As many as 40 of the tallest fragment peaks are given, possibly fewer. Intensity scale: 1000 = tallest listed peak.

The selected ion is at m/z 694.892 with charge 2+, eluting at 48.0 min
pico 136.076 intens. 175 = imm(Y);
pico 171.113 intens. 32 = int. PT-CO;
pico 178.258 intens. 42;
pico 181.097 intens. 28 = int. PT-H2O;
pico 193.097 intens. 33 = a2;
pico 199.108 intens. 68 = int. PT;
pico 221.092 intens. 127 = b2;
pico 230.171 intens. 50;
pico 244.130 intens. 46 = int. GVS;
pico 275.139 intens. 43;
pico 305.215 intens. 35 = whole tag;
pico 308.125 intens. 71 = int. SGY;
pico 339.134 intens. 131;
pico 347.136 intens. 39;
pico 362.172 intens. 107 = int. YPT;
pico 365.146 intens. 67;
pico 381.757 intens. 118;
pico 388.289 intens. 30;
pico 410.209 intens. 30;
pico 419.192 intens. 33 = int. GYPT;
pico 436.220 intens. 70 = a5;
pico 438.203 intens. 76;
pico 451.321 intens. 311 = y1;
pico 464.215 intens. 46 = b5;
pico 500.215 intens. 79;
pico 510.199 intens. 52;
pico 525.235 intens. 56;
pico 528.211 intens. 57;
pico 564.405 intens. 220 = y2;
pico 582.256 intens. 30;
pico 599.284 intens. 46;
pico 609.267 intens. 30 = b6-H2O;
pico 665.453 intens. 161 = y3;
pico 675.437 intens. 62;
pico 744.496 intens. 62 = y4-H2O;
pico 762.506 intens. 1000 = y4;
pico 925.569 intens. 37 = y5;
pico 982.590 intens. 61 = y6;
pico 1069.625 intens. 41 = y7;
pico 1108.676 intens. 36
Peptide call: YGVSGYPTLK[+304.2071]
Reliability: 99%
Modified residues: a TMTpro tag on K10; Formula: C59[13C]7H102N12[15N]2O18; Calculated monoisotopic mass: 1387.7672 Da; Intensity explained: 73%; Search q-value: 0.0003; Protein match: Protein disulfide-isomerase A3 (Pdia3, P27773); Organism: Mus musculus

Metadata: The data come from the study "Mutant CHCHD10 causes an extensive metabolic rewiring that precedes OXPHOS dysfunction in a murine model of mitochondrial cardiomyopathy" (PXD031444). The sample was prepared from Mus musculus. The sample: material: heart. The proteins were cleaved with trypsin. Instrument: Orbitrap Fusion Lumos; fragmentation: HCD.